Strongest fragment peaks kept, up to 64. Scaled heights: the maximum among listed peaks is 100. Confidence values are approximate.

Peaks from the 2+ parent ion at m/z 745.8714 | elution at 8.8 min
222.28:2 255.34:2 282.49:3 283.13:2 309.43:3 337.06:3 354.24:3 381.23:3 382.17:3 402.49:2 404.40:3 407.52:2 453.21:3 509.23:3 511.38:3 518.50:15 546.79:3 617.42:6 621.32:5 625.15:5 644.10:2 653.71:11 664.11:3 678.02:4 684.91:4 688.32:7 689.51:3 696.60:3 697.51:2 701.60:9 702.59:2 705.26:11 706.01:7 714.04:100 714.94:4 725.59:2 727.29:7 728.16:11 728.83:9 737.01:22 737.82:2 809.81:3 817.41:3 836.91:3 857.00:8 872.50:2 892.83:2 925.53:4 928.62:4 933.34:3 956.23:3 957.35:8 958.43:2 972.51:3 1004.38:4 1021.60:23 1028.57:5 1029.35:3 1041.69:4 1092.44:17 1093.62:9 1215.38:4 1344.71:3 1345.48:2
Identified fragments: y3 404.40, y4 518.50, y5 617.42, y6 688.32, y7 817.41, y9 1021.60, y9++ 511.38, y10 1092.44, y13++ 653.71, b14 1344.71, y14-H2O++ 701.60, b4-NH3 283.13, b5-H2O 381.23, b6-NH3 453.21, b7-H2O 509.23, prec-H2O++ 737.01, y6 isotope 689.51, y10 isotope 1093.62
Sequence: ANGGVAGM(+15.99)EAVNKEK (high, 99%)
PTMs: oxidation on M8
Monoisotopic mass: 1489.7195 Da
Intensity explained: 34%
Bonds covered: 9 of 14
Taxon: Acetobacterium wieringae
Measured neutral mass: 1489.728 Da

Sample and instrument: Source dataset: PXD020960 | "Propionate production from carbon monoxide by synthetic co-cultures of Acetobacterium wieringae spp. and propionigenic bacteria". The study's record names Acetobacterium wieringae and Anaerotignum neopropionicum DSM 3847. Cell pellets lysed in SDS buffer with sonication; 60 µg protein run shortly on SDS-PAGE, lane cut into four slices, reduced, alkylated, in-gel trypsin digested, C18 cleanup; nanoLC C18 reversed phase, LTQ-Orbitrap XL positive mode, data-dependent CID MS/MS, label-free quantitation. Sample details: strain: Acetobacterium wieringae strain JM + Anaerotignum neopropionicum DSM 3847; material: cell pellet; treatment: carbon monoxide with 20 mM acetate; medium: basal medium with 1 mM formate, 0.1 g/L yeast extract, 20 mM acetate, CO/N2/CO2 (50:30:20) headspace; time: day 4; extract: SDS lysate, in-gel trypsin digest; fraction: gel slice 2. Digestion protease: trypsin. Fragmentation: CID. The fragment scans are low resolution (about ±0.5 m/z).